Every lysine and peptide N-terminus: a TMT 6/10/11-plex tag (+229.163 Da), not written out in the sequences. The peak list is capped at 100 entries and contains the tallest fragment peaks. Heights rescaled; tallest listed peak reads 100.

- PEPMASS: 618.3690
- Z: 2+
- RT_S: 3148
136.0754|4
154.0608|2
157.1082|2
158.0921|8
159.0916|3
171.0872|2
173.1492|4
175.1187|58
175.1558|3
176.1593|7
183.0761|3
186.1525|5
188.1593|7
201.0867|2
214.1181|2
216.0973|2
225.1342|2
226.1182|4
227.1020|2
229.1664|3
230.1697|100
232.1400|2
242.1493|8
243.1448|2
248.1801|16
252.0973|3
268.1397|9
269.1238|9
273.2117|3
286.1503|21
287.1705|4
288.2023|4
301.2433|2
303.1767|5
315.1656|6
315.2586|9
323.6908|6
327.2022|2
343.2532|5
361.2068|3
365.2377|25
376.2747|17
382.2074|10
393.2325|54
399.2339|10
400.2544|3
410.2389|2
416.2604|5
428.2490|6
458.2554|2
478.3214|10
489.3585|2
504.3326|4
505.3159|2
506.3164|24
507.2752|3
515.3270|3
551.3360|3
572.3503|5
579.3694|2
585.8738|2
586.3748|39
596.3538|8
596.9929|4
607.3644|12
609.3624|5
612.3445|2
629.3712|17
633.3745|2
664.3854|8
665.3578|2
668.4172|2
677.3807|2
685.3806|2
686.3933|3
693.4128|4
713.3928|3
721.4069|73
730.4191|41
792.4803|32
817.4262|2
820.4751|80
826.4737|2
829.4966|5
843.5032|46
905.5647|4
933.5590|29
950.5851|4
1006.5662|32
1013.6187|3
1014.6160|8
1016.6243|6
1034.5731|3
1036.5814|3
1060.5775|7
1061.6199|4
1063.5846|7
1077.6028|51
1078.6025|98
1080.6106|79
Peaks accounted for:
ion	m/z
y1	175.1187
y2	303.1767
y3	416.2604
y4	515.3270
y5	572.3503
y6	629.3712
y7	730.4191
y8	843.5032
b1	393.2325
b2	506.3164
b3	607.3644
b4	664.3854
b5	721.4069
b6	820.4751
b7	933.5590
b8	1061.6199
y1-18	157.1082
y1-17	158.0921
y2-17	286.1503
y3-17	399.2339
y6-17	612.3445
y7-17	713.3928
y8-17	826.4737
a1	365.2377
a2	478.3214
a3	579.3694
a5	693.4128
a6	792.4803
a7	905.5647
parent-18(2+)	609.3624
int. GGV	214.1181
int. TGG	216.0973
int. LQ	242.1493
int. TGGV	315.1656
int. GGVL	327.2022
imm. Y	136.0754
intact tag	230.1697
Suggested sequence: YITGGVLQR (confident, 99%)
Molecular formula: C53[13C]4H95N14[15N]O15 | Monoisotopic mass: 1234.7237 Da | Matched intensity: 56% | Cleavages seen: 8 of 8 | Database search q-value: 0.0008 | Protein match: Spermathreecae, isoform F (sp3, Q0KI33) | Residues: 825-833

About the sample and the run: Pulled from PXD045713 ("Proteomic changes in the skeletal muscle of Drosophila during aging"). Biological source: Drosophila melanogaster. Sample details: run type: fraction series; strain: w1118; material: thorax (skeletal muscle), male; mixed conditions: age 1 week and 8 weeks; fraction: 3. Proteins were cut into peptides with trypsin. Instrument and fragmentation method: Orbitrap Fusion, HCD.